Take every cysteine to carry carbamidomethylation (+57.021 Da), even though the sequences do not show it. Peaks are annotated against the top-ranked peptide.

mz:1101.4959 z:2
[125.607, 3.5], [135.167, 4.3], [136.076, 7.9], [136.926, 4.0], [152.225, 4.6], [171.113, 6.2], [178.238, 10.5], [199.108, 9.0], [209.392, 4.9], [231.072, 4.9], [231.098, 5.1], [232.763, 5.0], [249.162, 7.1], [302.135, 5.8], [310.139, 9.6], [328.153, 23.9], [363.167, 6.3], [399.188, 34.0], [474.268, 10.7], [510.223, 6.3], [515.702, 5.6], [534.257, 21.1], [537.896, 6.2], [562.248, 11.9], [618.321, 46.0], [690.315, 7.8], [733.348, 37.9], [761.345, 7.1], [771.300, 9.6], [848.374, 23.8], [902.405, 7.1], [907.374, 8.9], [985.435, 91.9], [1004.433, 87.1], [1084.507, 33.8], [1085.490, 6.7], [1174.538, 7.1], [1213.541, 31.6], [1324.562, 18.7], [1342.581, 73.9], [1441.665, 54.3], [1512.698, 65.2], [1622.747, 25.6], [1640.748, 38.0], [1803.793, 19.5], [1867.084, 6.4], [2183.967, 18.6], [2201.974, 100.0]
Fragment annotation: y9 985.435, y12 1342.581, y14 1512.698, y13 1441.665, y6 618.321, y15 1640.748, y7 733.348, b4 399.188, y10 1084.507, y11 1213.541, y15-H2O 1622.747, b3 328.153, y8 848.374, a5 534.257, y16 1803.793, y12-H2O 1324.562, b5 562.248, y4 474.268, b3-H2O 310.139, b2 199.108, imm(Y) 136.076, b6 690.315, b7 761.345, y16++ 902.405, internal AYQ 363.167, a2 171.113, internal TEA 302.135, internal TE 231.098
Possible peptides: {"PTEAYQAVEEVHDDGSPTTR": "99%"}
Chemical formula: C92H140N26O37; Precursor error: -4.5 ppm; Bonds covered: 14 of 19; Measured neutral mass: 2200.977 Da; Peptide ends: one end was not made by the enzyme; Order not shown by the fragments: P1-T2, G15-S16, P17-R20

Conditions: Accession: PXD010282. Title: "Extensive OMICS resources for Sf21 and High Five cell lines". Species in the dataset: Spodoptera frugiperda and Trichoplusia ni. Recorded for this sample: strain: High Five; material: cells; extract: tryptic peptides, high pH reversed-phase prefractionated; method: MaxQuant Andromeda peak list, HCD FTMS. The peptides come from proteins digested with trypsin. Fragment m/z values are singly charged equivalents where a charge could be assigned, and as recorded otherwise.